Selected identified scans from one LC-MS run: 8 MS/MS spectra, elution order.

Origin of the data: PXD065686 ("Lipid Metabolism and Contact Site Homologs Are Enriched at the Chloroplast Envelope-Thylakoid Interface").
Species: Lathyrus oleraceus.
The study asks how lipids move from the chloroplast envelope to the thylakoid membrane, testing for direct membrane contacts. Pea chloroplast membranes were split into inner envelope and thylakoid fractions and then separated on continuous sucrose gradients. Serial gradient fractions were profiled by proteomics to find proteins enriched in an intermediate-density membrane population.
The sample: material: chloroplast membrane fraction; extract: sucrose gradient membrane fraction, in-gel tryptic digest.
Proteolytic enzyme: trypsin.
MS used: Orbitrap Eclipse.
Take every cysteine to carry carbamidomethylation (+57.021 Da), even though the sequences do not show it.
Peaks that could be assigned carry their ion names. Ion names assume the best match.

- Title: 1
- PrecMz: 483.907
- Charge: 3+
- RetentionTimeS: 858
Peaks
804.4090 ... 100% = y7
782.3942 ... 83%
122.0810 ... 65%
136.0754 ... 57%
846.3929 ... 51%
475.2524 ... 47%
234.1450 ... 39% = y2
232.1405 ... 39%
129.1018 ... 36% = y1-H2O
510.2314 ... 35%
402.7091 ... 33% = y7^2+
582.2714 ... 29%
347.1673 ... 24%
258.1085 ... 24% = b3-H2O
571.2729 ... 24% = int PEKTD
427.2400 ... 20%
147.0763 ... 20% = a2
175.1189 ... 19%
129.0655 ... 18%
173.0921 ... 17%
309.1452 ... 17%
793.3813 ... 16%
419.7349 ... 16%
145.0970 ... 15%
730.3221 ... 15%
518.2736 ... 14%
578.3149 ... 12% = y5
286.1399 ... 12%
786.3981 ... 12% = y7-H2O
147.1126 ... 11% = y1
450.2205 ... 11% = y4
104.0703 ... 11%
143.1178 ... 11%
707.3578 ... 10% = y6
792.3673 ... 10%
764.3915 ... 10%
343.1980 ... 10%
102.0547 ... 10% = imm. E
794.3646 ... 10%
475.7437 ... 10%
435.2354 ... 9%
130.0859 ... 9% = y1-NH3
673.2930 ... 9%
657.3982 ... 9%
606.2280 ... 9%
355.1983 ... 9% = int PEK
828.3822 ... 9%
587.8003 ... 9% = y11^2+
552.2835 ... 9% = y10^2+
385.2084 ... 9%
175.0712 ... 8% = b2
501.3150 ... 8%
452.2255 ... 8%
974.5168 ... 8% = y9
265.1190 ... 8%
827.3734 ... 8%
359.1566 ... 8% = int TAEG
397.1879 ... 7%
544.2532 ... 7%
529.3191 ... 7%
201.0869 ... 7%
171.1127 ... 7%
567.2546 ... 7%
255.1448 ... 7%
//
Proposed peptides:
* SSTAEGIPEKTDSK [99%]
Bond coverage: 10 of 13
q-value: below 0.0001

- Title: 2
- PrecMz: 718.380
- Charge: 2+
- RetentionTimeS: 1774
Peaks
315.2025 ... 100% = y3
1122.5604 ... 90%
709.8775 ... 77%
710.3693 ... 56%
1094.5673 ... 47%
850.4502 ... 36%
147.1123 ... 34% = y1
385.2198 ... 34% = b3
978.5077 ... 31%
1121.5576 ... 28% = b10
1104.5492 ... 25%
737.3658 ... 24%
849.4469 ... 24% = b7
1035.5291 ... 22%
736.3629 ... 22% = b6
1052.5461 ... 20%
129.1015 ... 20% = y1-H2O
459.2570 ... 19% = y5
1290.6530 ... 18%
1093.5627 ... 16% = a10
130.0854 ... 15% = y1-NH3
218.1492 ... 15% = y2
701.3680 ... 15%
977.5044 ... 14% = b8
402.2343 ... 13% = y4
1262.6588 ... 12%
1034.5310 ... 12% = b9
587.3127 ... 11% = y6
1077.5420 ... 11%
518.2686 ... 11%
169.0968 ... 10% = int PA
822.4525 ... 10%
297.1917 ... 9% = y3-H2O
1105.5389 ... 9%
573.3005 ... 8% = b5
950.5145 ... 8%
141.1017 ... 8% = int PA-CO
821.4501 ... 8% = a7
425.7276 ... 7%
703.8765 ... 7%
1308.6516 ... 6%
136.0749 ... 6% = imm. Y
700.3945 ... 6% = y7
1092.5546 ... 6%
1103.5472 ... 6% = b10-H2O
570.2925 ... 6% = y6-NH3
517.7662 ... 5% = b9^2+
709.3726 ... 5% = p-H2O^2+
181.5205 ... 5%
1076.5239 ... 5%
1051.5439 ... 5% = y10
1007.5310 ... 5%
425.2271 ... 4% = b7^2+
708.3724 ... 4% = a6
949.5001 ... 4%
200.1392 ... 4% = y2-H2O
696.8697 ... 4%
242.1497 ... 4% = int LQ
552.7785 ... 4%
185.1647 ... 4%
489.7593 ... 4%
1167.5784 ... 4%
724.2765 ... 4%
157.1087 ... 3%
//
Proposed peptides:
* RIDSTYLQGSPAK [99%]
Bond coverage: 9 of 12
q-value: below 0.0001

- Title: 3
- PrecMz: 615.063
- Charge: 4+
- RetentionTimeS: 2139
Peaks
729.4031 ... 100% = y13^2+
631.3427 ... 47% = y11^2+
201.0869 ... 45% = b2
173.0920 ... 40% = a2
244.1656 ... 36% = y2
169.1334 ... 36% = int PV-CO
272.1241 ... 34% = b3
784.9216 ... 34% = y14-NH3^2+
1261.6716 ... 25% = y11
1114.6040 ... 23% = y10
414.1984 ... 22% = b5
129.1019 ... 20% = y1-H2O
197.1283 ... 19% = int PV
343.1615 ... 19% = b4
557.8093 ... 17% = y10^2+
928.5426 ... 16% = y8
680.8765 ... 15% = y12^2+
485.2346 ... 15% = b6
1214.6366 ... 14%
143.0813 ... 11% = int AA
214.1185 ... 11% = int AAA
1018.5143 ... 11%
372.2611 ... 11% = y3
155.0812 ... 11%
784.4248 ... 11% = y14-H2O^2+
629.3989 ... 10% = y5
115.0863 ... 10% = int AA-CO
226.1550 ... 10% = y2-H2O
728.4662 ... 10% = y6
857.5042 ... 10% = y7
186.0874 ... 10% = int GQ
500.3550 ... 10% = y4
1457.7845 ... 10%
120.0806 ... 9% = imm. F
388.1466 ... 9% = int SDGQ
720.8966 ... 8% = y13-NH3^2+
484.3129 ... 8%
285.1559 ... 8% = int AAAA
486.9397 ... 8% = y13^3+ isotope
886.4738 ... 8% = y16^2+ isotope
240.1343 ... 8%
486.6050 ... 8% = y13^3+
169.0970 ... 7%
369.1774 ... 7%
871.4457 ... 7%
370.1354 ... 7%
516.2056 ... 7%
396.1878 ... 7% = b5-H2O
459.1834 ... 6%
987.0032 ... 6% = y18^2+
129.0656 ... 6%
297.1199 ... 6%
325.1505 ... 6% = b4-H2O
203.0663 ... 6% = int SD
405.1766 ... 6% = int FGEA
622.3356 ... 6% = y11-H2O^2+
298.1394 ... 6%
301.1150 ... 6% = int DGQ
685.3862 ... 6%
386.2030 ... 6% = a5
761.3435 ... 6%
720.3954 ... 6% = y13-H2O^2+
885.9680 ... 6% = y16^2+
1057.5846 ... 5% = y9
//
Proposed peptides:
* AEAAAASDGQQPVFGEAEVEKKPK [99%]
Bond coverage: 18 of 23
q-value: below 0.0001

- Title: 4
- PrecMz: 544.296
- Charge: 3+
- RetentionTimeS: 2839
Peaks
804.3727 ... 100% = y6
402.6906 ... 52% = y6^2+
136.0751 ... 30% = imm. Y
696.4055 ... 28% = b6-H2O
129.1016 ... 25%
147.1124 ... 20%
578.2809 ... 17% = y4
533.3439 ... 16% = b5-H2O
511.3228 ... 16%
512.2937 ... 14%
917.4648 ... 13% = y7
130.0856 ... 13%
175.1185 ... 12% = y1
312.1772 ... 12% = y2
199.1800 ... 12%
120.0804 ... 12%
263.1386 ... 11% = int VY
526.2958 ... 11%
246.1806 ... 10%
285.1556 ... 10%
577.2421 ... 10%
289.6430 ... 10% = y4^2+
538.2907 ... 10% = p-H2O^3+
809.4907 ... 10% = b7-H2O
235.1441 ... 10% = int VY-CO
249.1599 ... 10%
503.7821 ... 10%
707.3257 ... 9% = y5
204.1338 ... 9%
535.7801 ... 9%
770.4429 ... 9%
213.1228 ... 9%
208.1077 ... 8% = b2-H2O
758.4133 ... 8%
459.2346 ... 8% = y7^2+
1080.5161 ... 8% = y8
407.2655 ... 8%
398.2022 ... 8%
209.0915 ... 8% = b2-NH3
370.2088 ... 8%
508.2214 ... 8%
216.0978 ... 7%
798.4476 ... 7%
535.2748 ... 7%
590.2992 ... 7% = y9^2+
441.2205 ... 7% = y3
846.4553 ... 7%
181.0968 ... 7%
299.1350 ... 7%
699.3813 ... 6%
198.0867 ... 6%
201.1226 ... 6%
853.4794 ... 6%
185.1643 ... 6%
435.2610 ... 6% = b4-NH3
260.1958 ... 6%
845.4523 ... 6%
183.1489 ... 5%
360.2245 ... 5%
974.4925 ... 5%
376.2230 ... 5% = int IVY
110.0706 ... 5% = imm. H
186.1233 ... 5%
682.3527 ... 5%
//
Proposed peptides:
* QPIIVYIPEHEHR [99%]
Bond coverage: 9 of 12
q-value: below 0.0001

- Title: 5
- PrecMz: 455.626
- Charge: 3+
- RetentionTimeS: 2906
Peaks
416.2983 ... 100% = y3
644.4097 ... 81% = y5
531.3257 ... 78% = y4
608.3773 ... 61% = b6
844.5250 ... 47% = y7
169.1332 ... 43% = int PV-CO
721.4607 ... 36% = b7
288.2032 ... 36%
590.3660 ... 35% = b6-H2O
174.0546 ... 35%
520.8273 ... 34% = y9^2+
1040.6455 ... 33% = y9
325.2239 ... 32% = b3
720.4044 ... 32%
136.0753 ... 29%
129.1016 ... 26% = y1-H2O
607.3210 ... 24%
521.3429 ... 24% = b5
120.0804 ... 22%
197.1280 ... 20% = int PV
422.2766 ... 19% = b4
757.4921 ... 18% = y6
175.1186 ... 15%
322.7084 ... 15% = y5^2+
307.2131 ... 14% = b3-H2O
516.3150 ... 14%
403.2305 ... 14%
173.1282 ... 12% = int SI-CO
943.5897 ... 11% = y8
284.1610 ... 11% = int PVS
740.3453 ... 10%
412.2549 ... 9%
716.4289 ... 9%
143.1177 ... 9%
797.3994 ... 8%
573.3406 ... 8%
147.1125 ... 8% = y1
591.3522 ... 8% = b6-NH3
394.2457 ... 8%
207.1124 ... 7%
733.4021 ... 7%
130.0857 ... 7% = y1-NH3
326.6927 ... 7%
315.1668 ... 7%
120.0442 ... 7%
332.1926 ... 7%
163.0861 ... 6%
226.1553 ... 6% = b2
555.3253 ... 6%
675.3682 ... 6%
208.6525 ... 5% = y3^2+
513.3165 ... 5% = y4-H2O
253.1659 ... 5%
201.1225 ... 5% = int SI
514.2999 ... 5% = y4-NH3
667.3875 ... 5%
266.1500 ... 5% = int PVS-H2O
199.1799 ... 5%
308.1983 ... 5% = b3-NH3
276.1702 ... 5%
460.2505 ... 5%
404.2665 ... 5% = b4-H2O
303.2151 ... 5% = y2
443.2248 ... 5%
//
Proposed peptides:
* KPVPVSILDIRK [99%]
Bond coverage: 10 of 11
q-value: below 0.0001

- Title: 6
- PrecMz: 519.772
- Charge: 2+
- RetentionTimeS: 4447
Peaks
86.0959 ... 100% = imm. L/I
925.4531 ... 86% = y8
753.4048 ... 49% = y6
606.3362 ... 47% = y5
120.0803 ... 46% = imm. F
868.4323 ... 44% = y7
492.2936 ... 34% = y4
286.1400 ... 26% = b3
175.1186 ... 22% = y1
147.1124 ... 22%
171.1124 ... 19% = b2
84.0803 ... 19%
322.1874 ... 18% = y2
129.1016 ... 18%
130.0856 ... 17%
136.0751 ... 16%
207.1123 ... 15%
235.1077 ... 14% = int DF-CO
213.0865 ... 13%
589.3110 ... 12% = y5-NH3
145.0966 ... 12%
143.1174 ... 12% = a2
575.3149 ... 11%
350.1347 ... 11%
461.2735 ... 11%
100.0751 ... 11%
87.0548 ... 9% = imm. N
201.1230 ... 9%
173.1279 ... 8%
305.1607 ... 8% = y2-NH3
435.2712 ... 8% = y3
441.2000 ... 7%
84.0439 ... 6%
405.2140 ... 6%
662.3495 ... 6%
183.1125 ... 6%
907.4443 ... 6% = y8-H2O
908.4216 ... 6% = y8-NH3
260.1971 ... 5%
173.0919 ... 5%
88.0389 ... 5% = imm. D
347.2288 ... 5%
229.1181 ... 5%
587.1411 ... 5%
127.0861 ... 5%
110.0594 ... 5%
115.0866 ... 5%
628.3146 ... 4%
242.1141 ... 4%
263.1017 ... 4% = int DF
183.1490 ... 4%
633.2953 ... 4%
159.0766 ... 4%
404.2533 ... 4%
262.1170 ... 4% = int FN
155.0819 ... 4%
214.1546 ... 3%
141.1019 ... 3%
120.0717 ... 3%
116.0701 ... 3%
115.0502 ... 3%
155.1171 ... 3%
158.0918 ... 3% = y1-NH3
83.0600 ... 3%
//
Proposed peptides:
* LGDFNGIFR [99%]
Bond coverage: 8 of 8
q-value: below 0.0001

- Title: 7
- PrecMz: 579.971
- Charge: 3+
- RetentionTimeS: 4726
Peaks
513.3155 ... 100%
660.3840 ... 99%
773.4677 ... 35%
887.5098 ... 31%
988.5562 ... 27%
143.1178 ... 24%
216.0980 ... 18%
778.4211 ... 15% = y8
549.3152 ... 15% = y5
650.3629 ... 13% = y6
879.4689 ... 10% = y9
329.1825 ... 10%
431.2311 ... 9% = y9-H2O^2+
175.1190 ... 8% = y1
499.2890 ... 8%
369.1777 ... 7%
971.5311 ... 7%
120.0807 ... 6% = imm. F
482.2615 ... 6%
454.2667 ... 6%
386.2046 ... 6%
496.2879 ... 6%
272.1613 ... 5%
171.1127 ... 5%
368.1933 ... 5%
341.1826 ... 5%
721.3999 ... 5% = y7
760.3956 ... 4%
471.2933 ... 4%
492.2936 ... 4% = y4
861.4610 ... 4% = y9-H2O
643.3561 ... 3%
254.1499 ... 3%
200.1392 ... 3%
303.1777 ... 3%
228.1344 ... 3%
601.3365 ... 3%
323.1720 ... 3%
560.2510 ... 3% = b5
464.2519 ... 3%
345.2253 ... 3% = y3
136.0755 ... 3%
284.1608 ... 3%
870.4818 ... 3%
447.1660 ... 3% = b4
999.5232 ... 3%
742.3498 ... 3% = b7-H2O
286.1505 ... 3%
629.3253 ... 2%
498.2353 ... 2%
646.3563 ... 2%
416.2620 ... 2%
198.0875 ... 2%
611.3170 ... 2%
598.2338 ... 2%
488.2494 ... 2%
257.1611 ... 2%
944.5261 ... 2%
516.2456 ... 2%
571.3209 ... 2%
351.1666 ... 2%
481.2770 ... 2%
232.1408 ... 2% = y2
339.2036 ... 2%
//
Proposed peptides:
* GNQM[+15.9949]IISVTGATGFIGR [99%]
Bond coverage: 11 of 16
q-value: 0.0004
Looks chimeric with: GITNLFPIQR/2 at m/z 579.84, with b2 171.1127, b3 272.1613, y2 303.1777, b4 386.2046, y3 416.2620, b5 499.2890, y4 513.3155, b6 646.3563, y5 660.3840, y6 773.4677, y7 887.5098, y8 988.5562

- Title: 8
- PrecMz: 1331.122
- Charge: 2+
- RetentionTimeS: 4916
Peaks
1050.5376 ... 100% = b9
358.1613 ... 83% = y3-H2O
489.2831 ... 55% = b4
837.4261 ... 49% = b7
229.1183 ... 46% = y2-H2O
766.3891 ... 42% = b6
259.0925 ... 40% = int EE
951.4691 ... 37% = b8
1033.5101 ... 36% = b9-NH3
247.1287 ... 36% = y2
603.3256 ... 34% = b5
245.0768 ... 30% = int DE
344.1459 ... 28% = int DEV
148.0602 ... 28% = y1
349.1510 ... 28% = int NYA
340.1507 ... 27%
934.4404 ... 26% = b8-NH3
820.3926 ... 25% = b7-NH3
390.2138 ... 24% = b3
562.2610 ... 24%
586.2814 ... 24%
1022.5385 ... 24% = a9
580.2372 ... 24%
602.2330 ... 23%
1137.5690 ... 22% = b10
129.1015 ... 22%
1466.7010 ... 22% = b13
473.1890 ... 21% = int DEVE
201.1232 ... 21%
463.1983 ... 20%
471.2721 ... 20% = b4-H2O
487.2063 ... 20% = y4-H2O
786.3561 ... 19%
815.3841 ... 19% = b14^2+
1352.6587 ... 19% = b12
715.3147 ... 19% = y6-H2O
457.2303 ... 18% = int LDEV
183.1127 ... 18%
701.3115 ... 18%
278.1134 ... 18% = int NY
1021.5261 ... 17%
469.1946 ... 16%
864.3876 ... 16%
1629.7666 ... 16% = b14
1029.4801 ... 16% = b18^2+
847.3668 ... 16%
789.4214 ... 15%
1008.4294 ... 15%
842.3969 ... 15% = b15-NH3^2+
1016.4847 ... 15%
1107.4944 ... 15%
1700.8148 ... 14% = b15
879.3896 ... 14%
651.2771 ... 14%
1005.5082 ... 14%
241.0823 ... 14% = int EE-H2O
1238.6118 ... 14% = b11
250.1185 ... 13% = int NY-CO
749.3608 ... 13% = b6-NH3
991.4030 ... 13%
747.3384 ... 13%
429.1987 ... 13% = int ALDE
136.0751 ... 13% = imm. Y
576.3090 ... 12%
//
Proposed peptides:
* FNKVNYANVSTNNYALDEVEEVE [99%]
Bond coverage: 16 of 22
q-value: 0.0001